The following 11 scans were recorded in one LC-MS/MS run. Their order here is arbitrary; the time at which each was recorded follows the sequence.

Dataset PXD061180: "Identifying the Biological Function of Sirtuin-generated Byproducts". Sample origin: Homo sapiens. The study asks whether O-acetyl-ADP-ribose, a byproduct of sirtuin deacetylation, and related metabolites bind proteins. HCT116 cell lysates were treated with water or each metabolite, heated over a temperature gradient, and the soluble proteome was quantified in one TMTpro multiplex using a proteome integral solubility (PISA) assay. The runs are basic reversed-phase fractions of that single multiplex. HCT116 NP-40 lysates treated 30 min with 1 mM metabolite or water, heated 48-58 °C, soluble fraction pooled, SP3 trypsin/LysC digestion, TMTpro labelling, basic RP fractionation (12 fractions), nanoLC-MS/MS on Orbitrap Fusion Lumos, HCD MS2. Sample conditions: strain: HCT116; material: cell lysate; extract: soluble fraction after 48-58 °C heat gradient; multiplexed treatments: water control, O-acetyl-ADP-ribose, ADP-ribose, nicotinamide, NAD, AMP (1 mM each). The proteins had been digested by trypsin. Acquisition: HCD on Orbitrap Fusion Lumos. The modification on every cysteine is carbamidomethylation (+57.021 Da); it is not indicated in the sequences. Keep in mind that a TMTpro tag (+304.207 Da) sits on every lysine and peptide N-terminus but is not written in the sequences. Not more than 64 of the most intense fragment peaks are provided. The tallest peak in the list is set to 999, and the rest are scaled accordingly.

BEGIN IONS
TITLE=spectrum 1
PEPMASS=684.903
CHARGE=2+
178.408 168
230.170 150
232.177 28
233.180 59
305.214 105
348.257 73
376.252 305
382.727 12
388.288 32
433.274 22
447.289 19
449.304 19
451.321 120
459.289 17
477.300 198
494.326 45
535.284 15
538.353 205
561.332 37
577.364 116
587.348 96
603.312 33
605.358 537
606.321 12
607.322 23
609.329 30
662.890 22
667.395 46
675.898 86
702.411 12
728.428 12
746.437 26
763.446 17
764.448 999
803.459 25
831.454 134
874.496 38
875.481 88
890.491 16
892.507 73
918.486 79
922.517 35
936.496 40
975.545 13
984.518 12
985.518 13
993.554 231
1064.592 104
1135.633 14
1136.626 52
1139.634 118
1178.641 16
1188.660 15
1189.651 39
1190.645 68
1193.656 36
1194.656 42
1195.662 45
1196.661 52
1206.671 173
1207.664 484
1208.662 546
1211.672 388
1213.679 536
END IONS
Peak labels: {"305.214": "intact tag", "348.257": "a1", "376.252": "b1", "382.727": "y4++", "449.304": "a2", "451.321": "y1", "459.289": "b2-H2O", "477.300": "b2", "538.353": "y2", "577.364": "a3", "587.348": "b3-H2O", "605.358": "b3", "667.395": "y3", "675.898": "precursor-H2O++", "702.411": "b4", "746.437": "y4-H2O", "764.448": "y4", "803.459": "a5", "831.454": "b5", "874.496": "y5-H2O", "875.481": "y5-NH3", "890.491": "a6", "892.507": "y5", "918.486": "b6", "975.545": "y6-H2O", "993.554": "y6"}
Assignment: ATQPESK (near certain)
RT: 10.1 min

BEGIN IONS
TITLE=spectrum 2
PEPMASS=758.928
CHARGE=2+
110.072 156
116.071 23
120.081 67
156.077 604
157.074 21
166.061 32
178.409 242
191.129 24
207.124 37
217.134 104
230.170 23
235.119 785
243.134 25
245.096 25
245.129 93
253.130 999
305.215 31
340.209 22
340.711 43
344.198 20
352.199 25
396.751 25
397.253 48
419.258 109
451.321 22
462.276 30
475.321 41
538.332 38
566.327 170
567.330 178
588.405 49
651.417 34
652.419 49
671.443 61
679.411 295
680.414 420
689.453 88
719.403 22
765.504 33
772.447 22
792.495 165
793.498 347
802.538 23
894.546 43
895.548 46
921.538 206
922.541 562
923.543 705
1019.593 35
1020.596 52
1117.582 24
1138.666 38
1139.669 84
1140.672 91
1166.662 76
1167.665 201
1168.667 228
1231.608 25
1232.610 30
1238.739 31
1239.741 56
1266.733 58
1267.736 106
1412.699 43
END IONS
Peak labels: {"110.072": "immonium H", "120.081": "immonium F", "156.077": "y1", "235.119": "y2-H2O", "253.130": "y2", "305.215": "intact tag", "344.198": "int. PFV", "352.199": "y3", "419.258": "b1", "538.332": "a2", "566.327": "b2", "651.417": "a3", "679.411": "b3", "792.495": "b4", "921.538": "b5"}
Assignment: NFLIEPFVPH (near certain)
RT: 84.2 min

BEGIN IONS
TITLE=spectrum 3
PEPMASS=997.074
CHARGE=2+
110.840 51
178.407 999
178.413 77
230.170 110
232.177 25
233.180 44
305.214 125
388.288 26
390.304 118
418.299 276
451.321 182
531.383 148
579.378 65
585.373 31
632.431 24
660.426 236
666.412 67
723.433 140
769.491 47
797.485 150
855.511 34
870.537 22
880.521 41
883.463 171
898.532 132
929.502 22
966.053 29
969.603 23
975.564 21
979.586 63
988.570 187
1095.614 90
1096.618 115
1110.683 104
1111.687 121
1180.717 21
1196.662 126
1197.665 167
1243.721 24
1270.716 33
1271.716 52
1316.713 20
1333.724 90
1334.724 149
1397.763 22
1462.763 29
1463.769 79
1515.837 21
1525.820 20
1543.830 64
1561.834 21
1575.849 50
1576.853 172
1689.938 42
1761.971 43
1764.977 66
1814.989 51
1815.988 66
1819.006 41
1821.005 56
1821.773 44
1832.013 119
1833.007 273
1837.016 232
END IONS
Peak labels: {"305.214": "intact tag", "390.304": "a1", "418.299": "b1", "451.321": "y1", "531.383": "b2", "579.378": "y2", "632.431": "a3", "660.426": "b3", "666.412": "y3", "723.433": "y4", "769.491": "a4", "797.485": "b4", "870.537": "a5", "880.521": "b5-H2O", "883.463": "y5", "898.532": "b5", "979.586": "b6-H2O", "988.570": "precursor-NH3++", "1095.614": "y7", "1096.618": "y7 isotope", "1110.683": "b7", "1111.687": "b7 isotope", "1196.662": "y8", "1197.665": "y8 isotope", "1270.716": "b8", "1333.724": "y9", "1462.763": "y10", "1575.849": "y11"}
Assignment: ILEHTVLCGSQK (near certain)
RT: 42.0 min

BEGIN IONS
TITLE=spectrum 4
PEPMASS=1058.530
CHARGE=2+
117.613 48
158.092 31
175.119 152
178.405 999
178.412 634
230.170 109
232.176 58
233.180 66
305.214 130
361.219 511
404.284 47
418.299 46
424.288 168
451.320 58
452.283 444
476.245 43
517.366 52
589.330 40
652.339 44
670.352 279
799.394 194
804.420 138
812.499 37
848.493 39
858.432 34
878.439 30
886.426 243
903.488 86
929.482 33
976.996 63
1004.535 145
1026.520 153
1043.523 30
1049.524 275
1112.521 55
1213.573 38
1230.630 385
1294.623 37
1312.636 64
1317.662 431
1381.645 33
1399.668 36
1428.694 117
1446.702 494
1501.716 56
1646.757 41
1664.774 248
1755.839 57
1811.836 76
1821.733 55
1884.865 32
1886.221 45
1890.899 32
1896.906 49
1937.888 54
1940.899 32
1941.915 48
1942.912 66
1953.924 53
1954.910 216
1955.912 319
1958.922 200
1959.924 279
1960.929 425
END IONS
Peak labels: {"158.092": "y1-NH3", "175.119": "y1", "305.214": "intact tag", "361.219": "y3", "424.288": "a1", "452.283": "b1", "476.245": "y4", "589.330": "y5", "652.339": "b2-H2O", "670.352": "b2", "799.394": "b3", "804.420": "y7", "858.432": "a4", "886.426": "b4", "903.488": "y8", "1004.535": "y9", "1049.524": "precursor-H2O++", "1112.521": "b6", "1213.573": "b7", "1230.630": "y11", "1294.623": "b8-H2O", "1312.636": "b8", "1317.662": "y12", "1381.645": "b9-H2O", "1399.668": "b9", "1428.694": "y13-H2O", "1446.702": "y13", "1646.757": "y14-H2O", "1664.774": "y14", "1755.839": "b12"}
Assignment: FW[Dioxidation]ESPETVSQLDSVR (very likely)
RT: 48.7 min

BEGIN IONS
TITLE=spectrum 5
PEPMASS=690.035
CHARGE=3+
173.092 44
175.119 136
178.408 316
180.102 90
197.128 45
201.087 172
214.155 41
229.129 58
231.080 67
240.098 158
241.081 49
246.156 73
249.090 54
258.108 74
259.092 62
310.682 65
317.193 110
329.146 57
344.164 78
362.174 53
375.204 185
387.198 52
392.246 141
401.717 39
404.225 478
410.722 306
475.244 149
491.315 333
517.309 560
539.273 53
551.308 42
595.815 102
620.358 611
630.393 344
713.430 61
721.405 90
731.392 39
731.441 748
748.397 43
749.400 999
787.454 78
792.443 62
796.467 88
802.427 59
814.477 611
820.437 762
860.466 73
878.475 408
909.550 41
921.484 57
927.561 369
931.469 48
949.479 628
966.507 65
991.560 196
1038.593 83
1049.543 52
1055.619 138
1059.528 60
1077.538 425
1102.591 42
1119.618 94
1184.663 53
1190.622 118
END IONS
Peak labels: {"173.092": "int. EA-CO", "175.119": "y1", "201.087": "int. EA", "229.129": "y2-NH3", "231.080": "int. M[Oxidation]T-H2O", "240.098": "int. EQ-H2O", "241.081": "int. EE-H2O", "246.156": "y2", "249.090": "int. M[Oxidation]T", "258.108": "int. EQ", "259.092": "int. EE", "317.193": "y3", "329.146": "int. AEQ", "344.164": "int. LM[Oxidation]T-H2O", "362.174": "int. LM[Oxidation]T", "387.198": "y4-NH3", "392.246": "b1", "404.225": "y4", "491.315": "b2", "517.309": "y5", "551.308": "y10-H2O++", "620.358": "b3", "630.393": "y6", "713.430": "y7-H2O", "721.405": "a4", "731.392": "b4-H2O", "731.441": "y7", "749.400": "b4", "792.443": "a5", "802.427": "b5-H2O", "814.477": "y8-CH4SO", "820.437": "b5", "860.466": "y8-H2O", "878.475": "y8", "921.484": "a6", "927.561": "y9-CH4SO", "931.469": "b6-H2O", "949.479": "b6", "991.560": "y9", "1049.543": "a7", "1055.619": "y10-CH4SO", "1059.528": "b7-H2O", "1077.538": "b7", "1102.591": "y10-NH3", "1119.618": "y10", "1184.663": "y11-CH4SO", "1190.622": "b8"}
Assignment: SVEEAEQLM[Oxidation]TLISAAR (near certain)
RT: 74.2 min

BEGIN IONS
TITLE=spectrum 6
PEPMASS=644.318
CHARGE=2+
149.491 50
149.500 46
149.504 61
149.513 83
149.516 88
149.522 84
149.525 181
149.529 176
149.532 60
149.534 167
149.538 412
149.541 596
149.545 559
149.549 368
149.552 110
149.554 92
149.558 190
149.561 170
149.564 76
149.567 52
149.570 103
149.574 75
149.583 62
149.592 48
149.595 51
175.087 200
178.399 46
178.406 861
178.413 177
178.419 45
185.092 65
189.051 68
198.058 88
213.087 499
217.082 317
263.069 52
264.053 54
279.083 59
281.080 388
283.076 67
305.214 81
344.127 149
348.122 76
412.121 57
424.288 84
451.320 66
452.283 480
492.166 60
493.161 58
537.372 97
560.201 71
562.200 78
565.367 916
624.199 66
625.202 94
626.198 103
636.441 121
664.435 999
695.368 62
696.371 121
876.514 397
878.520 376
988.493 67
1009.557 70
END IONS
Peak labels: {"217.082": "y2-CH4SO", "263.069": "y2-H2O", "281.080": "y2", "305.214": "intact tag", "344.127": "int. PDM", "348.122": "y3-CH4SO", "412.121": "y3", "424.288": "a1", "452.283": "b1", "537.372": "a2", "560.201": "y5-CH4SO", "565.367": "b2", "624.199": "y5", "636.441": "a3", "664.435": "b3", "876.514": "b5"}
Assignment: FLVPDMM[Oxidation]D (near certain)
RT: 74.0 min

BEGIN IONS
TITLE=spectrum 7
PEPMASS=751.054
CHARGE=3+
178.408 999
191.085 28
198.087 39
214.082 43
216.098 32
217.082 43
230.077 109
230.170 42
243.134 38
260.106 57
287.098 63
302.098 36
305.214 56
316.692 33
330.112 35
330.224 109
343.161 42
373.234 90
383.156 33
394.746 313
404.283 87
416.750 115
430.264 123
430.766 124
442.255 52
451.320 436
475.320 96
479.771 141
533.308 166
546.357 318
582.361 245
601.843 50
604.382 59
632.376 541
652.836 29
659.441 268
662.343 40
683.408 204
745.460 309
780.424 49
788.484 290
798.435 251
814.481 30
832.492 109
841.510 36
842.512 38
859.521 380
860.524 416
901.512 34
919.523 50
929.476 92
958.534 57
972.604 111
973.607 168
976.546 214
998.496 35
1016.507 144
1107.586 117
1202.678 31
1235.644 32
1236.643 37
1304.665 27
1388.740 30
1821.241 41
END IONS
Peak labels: {"305.214": "intact tag", "451.320": "y1", "533.308": "b2", "582.361": "y2", "604.382": "a3", "632.376": "b3", "683.408": "y3", "745.460": "b4", "780.424": "y4-H2O", "798.435": "y4", "814.481": "b5-H2O", "832.492": "b5", "901.512": "b6-H2O", "919.523": "b6", "929.476": "y5", "958.534": "b7-H2O", "976.546": "b7", "998.496": "y6-H2O", "1016.507": "y6", "1107.586": "b8", "1235.644": "b9", "1236.643": "b9 isotope", "1304.665": "b10-H2O"}
Assignment: PMVISSGMQSMDTMK (near certain)
RT: 63.0 min

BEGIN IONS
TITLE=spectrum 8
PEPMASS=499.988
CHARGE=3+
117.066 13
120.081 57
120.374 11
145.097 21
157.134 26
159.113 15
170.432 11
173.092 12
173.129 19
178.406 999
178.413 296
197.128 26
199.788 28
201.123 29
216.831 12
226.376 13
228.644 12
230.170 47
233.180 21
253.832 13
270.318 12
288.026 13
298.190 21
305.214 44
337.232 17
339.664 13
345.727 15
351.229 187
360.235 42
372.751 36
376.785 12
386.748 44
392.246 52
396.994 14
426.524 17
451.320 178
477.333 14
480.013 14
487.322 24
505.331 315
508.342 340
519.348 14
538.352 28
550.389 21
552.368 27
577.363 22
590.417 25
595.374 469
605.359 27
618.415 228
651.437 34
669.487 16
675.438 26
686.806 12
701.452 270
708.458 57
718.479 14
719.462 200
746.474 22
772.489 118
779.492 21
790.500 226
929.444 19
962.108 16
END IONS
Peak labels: {"145.097": "int. TA-CO", "173.092": "int. TA", "173.129": "int. LS-CO", "201.123": "int. LS", "298.190": "y3++", "305.214": "intact tag", "345.727": "y4-H2O++", "392.246": "b1", "451.320": "y1", "477.333": "a2", "487.322": "b2-H2O", "505.331": "b2", "508.342": "y2", "577.363": "y3-H2O", "590.417": "a3", "595.374": "y3", "618.415": "b3", "701.452": "b4-H2O", "708.458": "y4", "719.462": "b4", "772.489": "b5-H2O", "779.492": "y5", "790.500": "b5"}
Assignment: SLLTALSGK (near certain)
RT: 67.0 min

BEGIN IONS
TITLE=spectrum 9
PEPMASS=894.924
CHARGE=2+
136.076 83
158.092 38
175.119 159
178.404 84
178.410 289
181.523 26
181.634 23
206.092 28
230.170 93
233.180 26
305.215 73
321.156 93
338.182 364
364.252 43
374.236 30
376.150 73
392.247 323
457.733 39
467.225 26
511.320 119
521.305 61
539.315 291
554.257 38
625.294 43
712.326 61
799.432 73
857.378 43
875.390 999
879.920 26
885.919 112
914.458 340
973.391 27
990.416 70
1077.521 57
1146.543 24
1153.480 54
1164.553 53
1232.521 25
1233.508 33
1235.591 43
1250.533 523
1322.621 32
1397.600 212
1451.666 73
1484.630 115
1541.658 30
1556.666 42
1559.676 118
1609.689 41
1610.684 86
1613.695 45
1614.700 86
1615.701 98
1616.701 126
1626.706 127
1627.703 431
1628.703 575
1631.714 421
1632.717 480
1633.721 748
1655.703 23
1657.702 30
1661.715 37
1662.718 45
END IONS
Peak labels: {"136.076": "immonium Y", "158.092": "y1-NH3", "175.119": "y1", "305.215": "intact tag", "321.156": "y2-NH3", "338.182": "y2", "364.252": "a1", "376.150": "int. PYD", "392.247": "b1", "467.225": "y3", "511.320": "a2", "521.305": "b2-H2O", "539.315": "b2", "554.257": "y4", "625.294": "y5", "712.326": "y6", "799.432": "b4", "857.378": "y7-H2O", "875.390": "y7", "885.919": "precursor-H2O++", "914.458": "b5", "973.391": "y8-NH3", "990.416": "y8", "1077.521": "b6", "1146.543": "b7-H2O", "1153.480": "y9", "1164.553": "b7", "1232.521": "y10-H2O", "1233.508": "y10-NH3", "1235.591": "b8", "1250.533": "y10", "1322.621": "b9", "1397.600": "y11", "1451.666": "b10"}
Assignment: SFPYDYSASEYR (near certain)
RT: 30.1 min

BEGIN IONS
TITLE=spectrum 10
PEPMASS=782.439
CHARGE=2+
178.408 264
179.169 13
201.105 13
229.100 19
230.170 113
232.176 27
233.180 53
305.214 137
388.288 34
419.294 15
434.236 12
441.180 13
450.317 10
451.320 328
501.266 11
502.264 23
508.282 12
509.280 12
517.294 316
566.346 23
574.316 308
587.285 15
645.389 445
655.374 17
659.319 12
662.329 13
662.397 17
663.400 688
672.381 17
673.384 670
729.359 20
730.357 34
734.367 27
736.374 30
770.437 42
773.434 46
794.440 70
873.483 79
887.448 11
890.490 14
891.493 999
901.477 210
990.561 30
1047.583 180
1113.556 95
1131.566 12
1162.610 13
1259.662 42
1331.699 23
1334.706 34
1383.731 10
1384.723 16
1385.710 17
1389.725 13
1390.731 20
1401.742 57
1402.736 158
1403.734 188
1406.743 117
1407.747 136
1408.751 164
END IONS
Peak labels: {"201.105": "int. PM-CO", "229.100": "int. PM", "305.214": "intact tag", "441.180": "int. PMPD", "451.320": "y1", "517.294": "b2", "566.346": "y2", "574.316": "b3", "645.389": "y3-H2O", "655.374": "b4-H2O", "663.400": "y3", "673.384": "b4", "770.437": "b5", "773.434": "precursor-H2O++", "794.440": "y4", "873.483": "y5-H2O", "891.493": "y5", "901.477": "b6", "990.561": "y6", "1047.583": "y7", "1113.556": "b8", "1162.610": "y8"}
Assignment: PDGVPMPDK (near certain)
RT: 32.2 min

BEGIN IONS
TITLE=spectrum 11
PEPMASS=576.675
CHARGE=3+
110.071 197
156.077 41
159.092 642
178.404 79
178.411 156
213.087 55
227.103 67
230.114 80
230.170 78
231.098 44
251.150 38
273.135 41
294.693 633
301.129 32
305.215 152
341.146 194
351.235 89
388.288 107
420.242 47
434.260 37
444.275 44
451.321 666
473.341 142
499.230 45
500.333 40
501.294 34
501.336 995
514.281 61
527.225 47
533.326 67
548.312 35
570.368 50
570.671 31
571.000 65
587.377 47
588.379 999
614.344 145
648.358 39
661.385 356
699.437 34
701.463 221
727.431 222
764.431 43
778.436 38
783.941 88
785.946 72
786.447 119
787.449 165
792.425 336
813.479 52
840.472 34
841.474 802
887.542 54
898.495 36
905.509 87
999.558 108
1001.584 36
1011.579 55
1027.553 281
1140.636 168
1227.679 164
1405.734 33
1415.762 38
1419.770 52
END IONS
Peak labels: {"110.071": "immonium H", "159.092": "immonium W", "227.103": "int. PE", "251.150": "int. LH", "273.135": "int. NW-CO", "294.693": "y2++", "301.129": "int. NW", "305.215": "intact tag", "341.146": "int. PEN", "351.235": "y3++", "444.275": "y4++", "451.321": "y1", "473.341": "a2", "501.294": "y5++", "501.336": "b2", "527.225": "int. PENW", "570.368": "y2-H2O", "570.671": "precursor-H2O+++", "571.000": "precursor-NH3+++", "588.379": "y2", "614.344": "y7++", "699.437": "a4", "701.463": "y3", "727.431": "b4", "813.479": "a5", "841.474": "b5", "887.542": "y4", "999.558": "a6", "1001.584": "y5", "1027.553": "b6", "1140.636": "b7", "1227.679": "y7"}
Assignment: PVPENWLHK (near certain)
RT: 45.1 min